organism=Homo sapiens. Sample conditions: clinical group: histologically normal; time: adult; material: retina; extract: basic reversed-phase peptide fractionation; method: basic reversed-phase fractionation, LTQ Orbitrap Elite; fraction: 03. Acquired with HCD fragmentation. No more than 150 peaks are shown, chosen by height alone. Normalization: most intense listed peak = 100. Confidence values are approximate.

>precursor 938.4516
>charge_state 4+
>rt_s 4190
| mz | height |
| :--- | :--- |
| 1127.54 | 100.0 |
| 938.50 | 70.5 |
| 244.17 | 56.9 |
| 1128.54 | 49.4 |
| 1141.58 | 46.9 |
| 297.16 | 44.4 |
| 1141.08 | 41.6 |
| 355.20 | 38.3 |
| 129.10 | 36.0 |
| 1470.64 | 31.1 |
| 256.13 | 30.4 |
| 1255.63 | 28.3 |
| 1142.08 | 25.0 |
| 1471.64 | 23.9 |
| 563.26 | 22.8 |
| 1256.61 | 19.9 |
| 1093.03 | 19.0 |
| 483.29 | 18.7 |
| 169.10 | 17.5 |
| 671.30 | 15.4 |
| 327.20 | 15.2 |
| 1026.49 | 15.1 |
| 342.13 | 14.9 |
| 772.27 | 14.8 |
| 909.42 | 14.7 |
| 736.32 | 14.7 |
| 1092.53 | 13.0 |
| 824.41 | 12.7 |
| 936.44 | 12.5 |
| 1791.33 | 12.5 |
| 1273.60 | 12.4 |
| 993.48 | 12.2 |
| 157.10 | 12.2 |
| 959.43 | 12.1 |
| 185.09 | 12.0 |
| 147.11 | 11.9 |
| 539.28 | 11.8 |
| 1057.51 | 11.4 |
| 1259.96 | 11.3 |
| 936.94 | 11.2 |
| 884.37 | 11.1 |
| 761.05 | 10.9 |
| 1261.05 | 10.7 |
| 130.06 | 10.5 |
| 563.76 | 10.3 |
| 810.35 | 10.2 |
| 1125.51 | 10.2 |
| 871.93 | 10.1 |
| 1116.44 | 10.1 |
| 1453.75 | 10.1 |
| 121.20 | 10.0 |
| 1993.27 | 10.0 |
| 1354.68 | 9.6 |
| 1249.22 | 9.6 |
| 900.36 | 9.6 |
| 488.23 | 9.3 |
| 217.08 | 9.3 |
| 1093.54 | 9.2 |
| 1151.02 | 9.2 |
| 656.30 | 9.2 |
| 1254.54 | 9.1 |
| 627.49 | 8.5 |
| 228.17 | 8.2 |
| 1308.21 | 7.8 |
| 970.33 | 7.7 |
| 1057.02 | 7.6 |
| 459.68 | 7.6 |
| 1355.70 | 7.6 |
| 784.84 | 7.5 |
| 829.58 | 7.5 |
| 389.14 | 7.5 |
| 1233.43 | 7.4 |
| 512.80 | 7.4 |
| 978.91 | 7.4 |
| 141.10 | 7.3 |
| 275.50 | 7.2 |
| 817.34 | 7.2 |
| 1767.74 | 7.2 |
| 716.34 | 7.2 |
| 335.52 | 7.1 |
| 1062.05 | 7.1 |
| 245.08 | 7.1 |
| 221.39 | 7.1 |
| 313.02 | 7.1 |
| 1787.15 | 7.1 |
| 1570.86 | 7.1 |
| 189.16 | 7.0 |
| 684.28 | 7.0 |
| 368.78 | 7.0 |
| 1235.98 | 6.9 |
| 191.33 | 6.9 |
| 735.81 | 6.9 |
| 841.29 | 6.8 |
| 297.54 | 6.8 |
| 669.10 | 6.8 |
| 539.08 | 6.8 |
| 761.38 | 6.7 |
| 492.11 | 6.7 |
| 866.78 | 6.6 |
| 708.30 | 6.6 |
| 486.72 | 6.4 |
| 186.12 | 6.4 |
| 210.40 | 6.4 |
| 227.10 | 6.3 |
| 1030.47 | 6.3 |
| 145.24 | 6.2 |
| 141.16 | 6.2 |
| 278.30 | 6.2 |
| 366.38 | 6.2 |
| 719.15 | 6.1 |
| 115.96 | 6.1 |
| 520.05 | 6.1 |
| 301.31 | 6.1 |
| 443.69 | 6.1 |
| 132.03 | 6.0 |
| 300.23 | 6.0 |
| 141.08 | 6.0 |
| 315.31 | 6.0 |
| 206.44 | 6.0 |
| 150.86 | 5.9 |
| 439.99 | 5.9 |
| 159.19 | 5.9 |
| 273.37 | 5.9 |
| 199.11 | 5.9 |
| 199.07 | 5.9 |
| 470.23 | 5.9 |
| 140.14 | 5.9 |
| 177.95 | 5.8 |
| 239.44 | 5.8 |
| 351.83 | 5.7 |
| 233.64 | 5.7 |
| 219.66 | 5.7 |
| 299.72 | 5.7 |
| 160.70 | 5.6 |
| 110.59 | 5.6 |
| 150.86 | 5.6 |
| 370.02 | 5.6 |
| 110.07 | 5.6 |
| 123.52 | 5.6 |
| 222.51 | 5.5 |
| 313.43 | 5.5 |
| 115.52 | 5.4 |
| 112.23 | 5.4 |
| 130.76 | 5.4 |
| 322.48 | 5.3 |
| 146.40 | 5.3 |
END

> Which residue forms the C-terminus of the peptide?
Lysine (K).

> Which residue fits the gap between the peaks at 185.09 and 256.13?
Measured gap 71.04 versus residue mass 71.04: a match to alanine (A).

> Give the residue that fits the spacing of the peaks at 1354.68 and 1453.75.
Delta = 99.07; match: valine (V) (residue mass 99.07).

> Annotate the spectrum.
147.11: y1 +K
244.17: y2 +P
488.23: y4 +DE
716.34: y6 +LD
959.43: y8 +GW
1030.47: y9 +A
1127.54: y10 +P
1255.63: y11 +K
1354.68: y12 +V
1453.75: y13 +V
871.93: y16++ +DSS
936.44: y17++ +E
1057.02: y19++ +QI
1092.53: y20++ +A
1141.08: y21++ +P
761.05: y21+++
185.09: b2 +PS
256.13: b3 +A
355.20: b4 +V
483.29: b5 +K
824.41: b8 +PED
1125.51: b10 +WD
563.26: b10++
1254.54: b11 +E
671.30: b12++ +S
1470.64: b13 +E
735.81: b13++
129.10: y1-H2O
470.23: y4-H2O
993.48: b9-NH3
157.10: a2
327.20: a4
141.10: int(PA-CO)
169.10: int(PA)
199.07: int(ES-H2O)
217.08: int(ES)
227.10: int(PE)
228.17: int(VK)
245.08: int(ED)
297.16: int(PAQ)
342.13: int(PED)
539.28: int(PAQIE)
772.27: int(PEDWDE)
563.76: b10++ iso1
761.38: y21+++ iso1
936.94: y17++ iso1
1057.51: y19++ iso1
1093.03: y20++ iso1
1093.54: y20++ iso2
1128.54: y10 iso1
1141.58: y21++ iso1
1142.08: y21++ iso2
1471.64: b13 iso1

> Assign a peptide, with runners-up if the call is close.
PSAVKPEDWDESEPAQIEDSSVVKPAGWLDDEPK, 99%

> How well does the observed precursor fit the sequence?
Computed m/z 938.4469, giving +5.0 ppm error.